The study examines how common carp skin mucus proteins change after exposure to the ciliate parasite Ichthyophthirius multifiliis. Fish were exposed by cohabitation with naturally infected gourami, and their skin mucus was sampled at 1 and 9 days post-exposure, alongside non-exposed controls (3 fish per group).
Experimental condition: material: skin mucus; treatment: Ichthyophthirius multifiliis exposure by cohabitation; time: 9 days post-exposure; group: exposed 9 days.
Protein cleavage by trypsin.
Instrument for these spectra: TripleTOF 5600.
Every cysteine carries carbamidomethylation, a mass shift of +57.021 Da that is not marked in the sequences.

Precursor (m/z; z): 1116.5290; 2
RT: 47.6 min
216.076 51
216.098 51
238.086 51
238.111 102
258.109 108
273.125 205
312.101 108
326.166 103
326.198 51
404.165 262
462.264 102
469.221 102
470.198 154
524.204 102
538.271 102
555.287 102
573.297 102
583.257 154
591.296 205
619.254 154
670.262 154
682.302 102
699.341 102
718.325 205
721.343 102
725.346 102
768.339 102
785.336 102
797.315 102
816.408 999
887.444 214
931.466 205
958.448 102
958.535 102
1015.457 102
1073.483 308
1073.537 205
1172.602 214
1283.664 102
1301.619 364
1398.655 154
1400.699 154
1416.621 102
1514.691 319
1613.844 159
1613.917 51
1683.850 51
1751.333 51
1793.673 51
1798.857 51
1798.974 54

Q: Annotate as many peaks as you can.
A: 816.408 is y7+, 1301.619 is y12+, 1172.602 is y11+, 887.444 is y8+, 591.296 is y5+, 718.325 is b7+, 619.254 is b6+, 1398.655 is b14-H2O+, 1400.699 is y13+, 258.109 is internal-QE, 462.264 is y4+, 573.297 is y5-H2O+, 1416.621 is b14+, 216.098 is b2+, 1798.857 is y17+

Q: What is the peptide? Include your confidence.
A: SQMSGQVNVEVDAAPQEDLSK (secure, 99%)

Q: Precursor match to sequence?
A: Taking 1116.5261 as the calculated m/z, the error equals +2.6 ppm.

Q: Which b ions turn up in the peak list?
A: b2, b6, b7 and b14.